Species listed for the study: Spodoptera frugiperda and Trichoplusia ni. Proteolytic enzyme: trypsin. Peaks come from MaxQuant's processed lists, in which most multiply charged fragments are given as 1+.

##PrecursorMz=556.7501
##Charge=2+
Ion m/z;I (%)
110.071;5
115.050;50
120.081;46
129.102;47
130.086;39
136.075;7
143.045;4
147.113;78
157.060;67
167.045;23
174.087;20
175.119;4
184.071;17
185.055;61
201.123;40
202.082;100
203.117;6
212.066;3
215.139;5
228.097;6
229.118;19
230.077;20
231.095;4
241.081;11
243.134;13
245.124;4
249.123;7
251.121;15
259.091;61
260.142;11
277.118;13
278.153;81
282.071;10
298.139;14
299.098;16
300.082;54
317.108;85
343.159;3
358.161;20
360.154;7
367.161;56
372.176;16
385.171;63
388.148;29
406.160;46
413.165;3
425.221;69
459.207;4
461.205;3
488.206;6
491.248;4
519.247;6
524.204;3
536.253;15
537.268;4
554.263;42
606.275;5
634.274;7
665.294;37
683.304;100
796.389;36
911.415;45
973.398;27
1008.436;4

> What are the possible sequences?
SNDIEEFMK
Confidence in the match: high, 99%

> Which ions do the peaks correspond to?
120.081 = imm(F), 129.102 = y(1)-H2O, 130.086 = y(1)-NH3, 147.113 = y(1), 174.087 = a(2), 184.071 = b(2)-H2O, 185.055 = b(2)-NH3, 201.123 = DI-CO internal, 202.082 = b(2), 215.139 = IE-CO internal, 229.118 = DI internal, 230.077 = ND internal, 231.095 = EE-CO internal, 241.081 = EE-H2O internal, 243.134 = IE internal, 249.123 = EF-CO internal, 259.091 = EE internal, 260.142 = y(2)-H2O, 277.118 = EF internal, 278.153 = y(2), 299.098 = b(3)-H2O, 300.082 = b(3)-NH3, 317.108 = b(3), 343.159 = NDI internal, 358.161 = DIE internal, 372.176 = IEE internal, 388.148 = EEF-H2O internal, 406.160 = EEF internal, 413.165 = b(4)-NH3, 425.221 = y(3), 519.247 = IEEF internal, 536.253 = y(4)-H2O, 554.263 = y(4), 665.294 = y(5)-H2O, 683.304 = y(5), 796.389 = y(6), 911.415 = y(7), 1008.436 = y(8)-NH3